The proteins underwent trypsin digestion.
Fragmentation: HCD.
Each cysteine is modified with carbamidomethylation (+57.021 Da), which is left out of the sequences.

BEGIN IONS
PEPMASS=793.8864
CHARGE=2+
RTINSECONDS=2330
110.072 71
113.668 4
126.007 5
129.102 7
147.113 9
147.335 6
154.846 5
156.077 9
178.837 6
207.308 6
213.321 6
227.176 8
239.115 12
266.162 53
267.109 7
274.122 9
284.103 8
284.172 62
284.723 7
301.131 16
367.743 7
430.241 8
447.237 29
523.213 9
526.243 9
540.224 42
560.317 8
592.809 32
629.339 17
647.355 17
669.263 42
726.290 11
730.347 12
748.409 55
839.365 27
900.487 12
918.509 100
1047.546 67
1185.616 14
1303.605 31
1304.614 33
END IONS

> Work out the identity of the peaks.
147.113 y1, 284.172 y2, 447.237 y3, 560.317 y4, 647.355 y5, 748.409 y6, 918.509 y8, 1047.546 y9, 592.809 y10(2+), 540.224 b4, 669.263 b5, 726.290 b6, 839.365 b7, 1303.605 b11, 129.102 y1-H2O, 266.162 y2-H2O, 629.339 y5-H2O, 900.487 y8-H2O, 284.103 b2-H2O, 274.122 a2, 239.115 internal TH, 267.109 internal HQ[Deamidated], 301.131 internal YH, 110.072 immonium H, 1304.614 b11 M+1

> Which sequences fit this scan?
DWTHQ[Deamidated]GITSLYHK
Match confidence: high, 99%

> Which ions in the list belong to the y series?
y1, y2, y3, y4, y5, y6, y8, y9 and y10.

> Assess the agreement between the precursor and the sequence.
Against the calculated m/z of 793.8835, the error is +3.6 ppm.

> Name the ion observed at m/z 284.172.
At m/z 284.172: y2, corresponding to the last 2 residues (HK), charge 1+.